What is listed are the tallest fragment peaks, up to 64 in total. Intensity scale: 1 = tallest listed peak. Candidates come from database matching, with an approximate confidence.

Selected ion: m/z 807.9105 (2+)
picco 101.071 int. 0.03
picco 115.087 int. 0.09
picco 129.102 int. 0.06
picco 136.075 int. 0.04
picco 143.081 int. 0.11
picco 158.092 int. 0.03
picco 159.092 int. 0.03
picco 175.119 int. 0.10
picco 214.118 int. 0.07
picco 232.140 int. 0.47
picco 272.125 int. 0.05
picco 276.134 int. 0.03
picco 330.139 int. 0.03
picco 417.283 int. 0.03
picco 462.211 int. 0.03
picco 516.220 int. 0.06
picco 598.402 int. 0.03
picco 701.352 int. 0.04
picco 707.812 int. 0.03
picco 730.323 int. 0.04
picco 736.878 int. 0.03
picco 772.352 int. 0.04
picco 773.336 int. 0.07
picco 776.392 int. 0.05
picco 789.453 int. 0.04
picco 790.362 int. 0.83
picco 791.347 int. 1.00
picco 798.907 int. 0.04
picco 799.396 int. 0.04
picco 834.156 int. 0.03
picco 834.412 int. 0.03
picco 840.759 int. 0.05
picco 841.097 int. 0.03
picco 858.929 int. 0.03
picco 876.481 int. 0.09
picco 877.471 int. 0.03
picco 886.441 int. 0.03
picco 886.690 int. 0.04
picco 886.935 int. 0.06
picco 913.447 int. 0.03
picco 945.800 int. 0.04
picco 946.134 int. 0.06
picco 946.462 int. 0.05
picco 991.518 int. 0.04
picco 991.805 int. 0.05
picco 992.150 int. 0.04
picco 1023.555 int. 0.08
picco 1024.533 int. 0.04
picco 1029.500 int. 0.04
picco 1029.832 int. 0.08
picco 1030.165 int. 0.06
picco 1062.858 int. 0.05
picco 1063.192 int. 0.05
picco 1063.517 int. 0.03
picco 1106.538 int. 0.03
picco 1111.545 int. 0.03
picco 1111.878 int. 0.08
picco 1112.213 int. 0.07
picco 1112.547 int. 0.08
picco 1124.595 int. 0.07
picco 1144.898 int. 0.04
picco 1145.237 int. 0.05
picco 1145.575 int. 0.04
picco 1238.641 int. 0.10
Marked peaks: a2 (115.087), y1-H2O (129.102), imm(Y) (136.075), b2 (143.081), b3 (214.118), y4 (417.283), y13++ (701.352), y14++ (736.878), y8 (789.453), parent-H2O++ (798.907), parent-NH3++ (799.396), y9 (876.481), y10 (1023.555), y11 (1124.595), y12 (1238.641)
Putative peptide: AAAYNTFSSAVDKAAK
Confidence: secure
Could also be: -
Mods: none
Formula: C71H111N19O24
Calculated monoisotopic mass: 1613.8049 Da
Share of listed intensity explained: 18%
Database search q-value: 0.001
Protein's organism: Akkermansia muciniphila
Measured neutral mass: 1613.806 Da
Residues whose order the peaks leave open: S9-D12, K13-K16

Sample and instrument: The sample originates from Akkermansia muciniphila ATCC BAA-835. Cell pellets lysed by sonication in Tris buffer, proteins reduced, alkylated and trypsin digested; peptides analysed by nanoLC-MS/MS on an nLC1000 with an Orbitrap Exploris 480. Conditions of this sample: strain: MucT (ATCC BAA-835); material: cells; medium: basal medium; treatment: vehicle control; time: 12 h. The proteins underwent trypsin digestion. The measurements used Orbitrap Exploris 480 as the mass spectrometer and HCD for fragmentation.